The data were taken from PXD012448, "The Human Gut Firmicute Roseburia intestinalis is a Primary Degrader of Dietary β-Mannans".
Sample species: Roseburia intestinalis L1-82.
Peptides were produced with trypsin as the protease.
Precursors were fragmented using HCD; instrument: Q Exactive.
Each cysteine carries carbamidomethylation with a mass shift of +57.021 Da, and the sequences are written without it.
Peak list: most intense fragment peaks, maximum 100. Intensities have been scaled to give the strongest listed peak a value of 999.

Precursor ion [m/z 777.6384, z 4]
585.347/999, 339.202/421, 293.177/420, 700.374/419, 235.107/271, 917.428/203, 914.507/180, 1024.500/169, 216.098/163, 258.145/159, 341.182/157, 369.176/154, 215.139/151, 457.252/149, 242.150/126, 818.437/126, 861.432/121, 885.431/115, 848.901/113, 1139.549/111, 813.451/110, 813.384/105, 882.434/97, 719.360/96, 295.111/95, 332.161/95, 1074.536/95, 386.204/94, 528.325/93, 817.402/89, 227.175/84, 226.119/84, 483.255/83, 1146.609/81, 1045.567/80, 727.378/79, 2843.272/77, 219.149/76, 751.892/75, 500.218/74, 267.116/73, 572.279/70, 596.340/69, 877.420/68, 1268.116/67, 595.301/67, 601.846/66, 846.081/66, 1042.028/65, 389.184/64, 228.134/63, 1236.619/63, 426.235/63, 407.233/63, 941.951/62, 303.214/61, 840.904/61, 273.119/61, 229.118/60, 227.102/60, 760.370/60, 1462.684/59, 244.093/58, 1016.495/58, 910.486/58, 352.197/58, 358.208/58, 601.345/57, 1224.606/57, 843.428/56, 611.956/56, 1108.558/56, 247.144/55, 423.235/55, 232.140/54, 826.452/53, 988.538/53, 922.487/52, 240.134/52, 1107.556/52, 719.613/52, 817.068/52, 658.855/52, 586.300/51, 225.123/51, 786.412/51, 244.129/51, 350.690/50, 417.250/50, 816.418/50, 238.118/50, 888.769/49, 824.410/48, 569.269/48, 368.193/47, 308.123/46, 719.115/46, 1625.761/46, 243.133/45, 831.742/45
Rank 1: YAPIQSGIMVTIHAYTGDQM(ox)TLDGPQRK
Confidence: 0.99
Mods: oxidation on M20 | Chemical formula: C135H215N37O43S2 | Mass error: +0.9 ppm | Share of listed intensity explained: 55% | Cleavages seen: 17 of 27 | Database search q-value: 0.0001 | From protein: Glyceraldehyde-3-phosphate dehydrogenase (gap, C7GDN3) | Position in protein: 168-195 | Protein's organism: Roseburia intestinalis
Peak labels: 303.21: y2 +RK, 528.33: y4 +PQ, 585.35: y5 +G, 293.18: y5^2, 700.37: y6 +D, 350.69: y6^2, 813.45: y7 +L, 407.23: y7^2, 914.51: y8 +T, 595.30: y10^2 +QM(ox), 1462.68: y13 +TGD, 1625.76: y14 +Y, 813.38: y14^2, 848.90: y15^2 +A, 917.43: y16^2 +H, 611.96: y16^3, 1024.50: y18^2 +TI, 1139.55: y20^2 +MV, 1224.61: y22^2 +GI, 1268.12: y23^2 +S, 719.12: y26^4 +PIQ, 235.11: b2 +YA, 332.16: b3 +P, 586.30: y10-H2O^2, 885.43: y16-CH4SO^2, 1107.56: y20-CH4SO^2, 240.13: internal-SGI-H2O, 258.15: internal-SGI, 273.12: internal-QSG, 339.20: internal-PIQ, 352.20: internal-TIH, 386.20: internal-IQSG, 389.18: internal-SGIM, 423.24: internal-TIHA, 426.24: internal-PIQS, 483.26: internal-PIQSG, 596.34: internal-PIQSGI, 719.36: y26^4+i, 719.61: y26^4+2i